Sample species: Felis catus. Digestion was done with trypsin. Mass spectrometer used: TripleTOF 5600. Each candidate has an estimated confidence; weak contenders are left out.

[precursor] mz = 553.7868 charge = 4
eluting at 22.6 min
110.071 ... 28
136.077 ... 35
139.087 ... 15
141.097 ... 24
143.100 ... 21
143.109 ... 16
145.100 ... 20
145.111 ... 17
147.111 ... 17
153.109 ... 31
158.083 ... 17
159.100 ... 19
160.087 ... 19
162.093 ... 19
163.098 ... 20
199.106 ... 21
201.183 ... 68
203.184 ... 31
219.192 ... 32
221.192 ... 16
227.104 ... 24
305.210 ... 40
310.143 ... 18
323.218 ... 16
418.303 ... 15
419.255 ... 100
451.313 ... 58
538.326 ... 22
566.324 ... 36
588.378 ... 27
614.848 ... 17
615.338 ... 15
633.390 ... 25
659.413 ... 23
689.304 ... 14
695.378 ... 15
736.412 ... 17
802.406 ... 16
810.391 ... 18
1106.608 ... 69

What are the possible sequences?
[iTRAQ8plex]-NFEDSSPETLEAHK[iTRAQ8plex] (99%)

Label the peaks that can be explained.
  451.313 y1
  588.378 y2
  659.413 y3
  614.848 y8^2
  419.255 b1
  566.324 b2
  695.378 b3
  810.391 b4
  538.326 a2
  110.071 imm H
  305.210 whole tag

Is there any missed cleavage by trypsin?
No missed cleavages.

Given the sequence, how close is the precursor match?
The deviation from the calculated m/z of 553.7890 is -4.0 ppm.